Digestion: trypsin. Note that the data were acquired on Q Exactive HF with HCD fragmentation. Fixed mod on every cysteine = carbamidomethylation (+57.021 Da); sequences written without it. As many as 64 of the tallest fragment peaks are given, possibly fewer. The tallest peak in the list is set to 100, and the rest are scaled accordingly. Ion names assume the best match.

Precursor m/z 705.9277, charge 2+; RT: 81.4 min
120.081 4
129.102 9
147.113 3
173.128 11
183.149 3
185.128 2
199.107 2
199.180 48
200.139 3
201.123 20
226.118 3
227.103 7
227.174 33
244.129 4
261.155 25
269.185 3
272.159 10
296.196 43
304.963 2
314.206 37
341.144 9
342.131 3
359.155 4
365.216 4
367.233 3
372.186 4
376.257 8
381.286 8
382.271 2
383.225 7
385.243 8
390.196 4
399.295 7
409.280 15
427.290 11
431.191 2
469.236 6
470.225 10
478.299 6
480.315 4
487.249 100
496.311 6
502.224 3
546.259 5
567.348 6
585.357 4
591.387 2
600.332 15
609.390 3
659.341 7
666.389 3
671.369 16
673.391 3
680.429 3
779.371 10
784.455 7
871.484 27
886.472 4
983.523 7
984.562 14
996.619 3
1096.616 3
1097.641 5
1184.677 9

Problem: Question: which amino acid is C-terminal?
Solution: It is lysine (K).

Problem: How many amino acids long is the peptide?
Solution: 13 residues in total.

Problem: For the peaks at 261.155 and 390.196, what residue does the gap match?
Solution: The spacing comes out at 129.041. That corresponds to glutamate (E), residue mass 129.043.

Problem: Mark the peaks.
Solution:
- y(1) +K, 147.113
- y(2) +N, 261.155
- y(3) +E, 390.196
- y(4) +P, 487.249
- y(5) +L, 600.332
- y(6) +A, 671.369
- y(7) +I, 784.455
- y(8) +S, 871.484
- y(9) +I, 984.562
- y(11) +SL, 1184.677
- b(2) +LL, 227.174
- b(3) +S, 314.206
- b(4) +L, 427.290
- y(1)-H2O, 129.102
- y(2)-NH3, 244.129
- y(3)-H2O, 372.186
- y(4)-H2O, 469.236
- y(4)-NH3, 470.225
- b(3)-H2O, 296.196
- b(4)-H2O, 409.280
- b(6)-H2O, 609.390
- a(2), 199.180
- a(4), 399.295
- int(LS-CO), 173.128
- int(IA), 185.128
- int(PE-CO), 199.107
- int(LS), 201.123
- int(PE), 227.103
- int(SIA), 272.159
- int(PEN), 341.144
- int(ISIA), 385.243

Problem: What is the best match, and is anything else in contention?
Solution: LLSLISIALPENK
Match confidence: confident, 99%
Could also be: none found

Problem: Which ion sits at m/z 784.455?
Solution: m/z 784.455, ion y(7), the last 7 residues (IALPENK), charge 1+.

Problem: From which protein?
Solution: E3 ubiquitin-protein ligase HUWE1 (Huwe1, Q7TMY8), residues 3457 to 3469.

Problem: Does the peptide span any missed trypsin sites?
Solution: Count: 0.